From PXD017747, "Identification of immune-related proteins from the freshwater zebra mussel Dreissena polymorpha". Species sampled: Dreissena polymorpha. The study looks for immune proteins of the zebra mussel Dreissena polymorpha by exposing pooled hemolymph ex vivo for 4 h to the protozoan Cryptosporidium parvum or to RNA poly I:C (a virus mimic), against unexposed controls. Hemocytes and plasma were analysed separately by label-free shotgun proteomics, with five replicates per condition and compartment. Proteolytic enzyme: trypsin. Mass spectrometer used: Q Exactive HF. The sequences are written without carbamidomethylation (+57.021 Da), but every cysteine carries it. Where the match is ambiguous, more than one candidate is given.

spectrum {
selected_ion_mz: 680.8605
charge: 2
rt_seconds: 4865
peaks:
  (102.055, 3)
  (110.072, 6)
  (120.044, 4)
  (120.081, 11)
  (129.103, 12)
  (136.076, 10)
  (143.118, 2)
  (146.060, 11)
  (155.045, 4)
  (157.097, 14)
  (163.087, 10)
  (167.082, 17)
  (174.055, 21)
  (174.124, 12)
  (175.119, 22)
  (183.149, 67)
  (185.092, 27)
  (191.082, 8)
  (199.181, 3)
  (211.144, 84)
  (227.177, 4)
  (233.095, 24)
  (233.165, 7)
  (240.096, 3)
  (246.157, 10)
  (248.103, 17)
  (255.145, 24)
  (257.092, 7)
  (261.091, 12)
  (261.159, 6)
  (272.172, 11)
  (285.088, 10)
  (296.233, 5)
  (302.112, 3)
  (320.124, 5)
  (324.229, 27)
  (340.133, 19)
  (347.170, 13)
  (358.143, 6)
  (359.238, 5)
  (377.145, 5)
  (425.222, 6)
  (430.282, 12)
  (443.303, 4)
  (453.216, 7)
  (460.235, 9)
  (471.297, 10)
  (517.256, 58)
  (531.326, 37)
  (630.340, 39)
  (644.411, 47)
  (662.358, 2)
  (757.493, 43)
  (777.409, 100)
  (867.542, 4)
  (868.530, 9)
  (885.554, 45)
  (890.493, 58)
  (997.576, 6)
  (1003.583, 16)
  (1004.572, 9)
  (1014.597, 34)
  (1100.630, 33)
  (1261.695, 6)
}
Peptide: EMPLIFIGGMPR [almost certain, 99%]
Precursor mass error: +1.6 ppm; Matched intensity: 42%; Bond coverage: 9 of 11; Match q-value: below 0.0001; Protein match: Protein-tyrosine sulfotransferase (DPMN_011252, A0A9D4S020); Organism: Dreissena polymorpha; Neutral mass: 1359.706 Da
Peak identities: 175.12 is y1, 272.17 is y2, 460.24 is y4, 517.26 is y5, 630.34 is y6, 777.41 is y7, 890.49 is y8, 1003.58 is y9, 1100.63 is y10, 261.09 is b2, 358.14 is b3, 255.15 is y2-NH3, 340.13 is b3-H2O, 453.22 is b4-H2O, 102.06 is a1, 233.10 is a2, 324.23 is internal-PLI, 471.30 is internal-PLIF, 120.08 is imm. F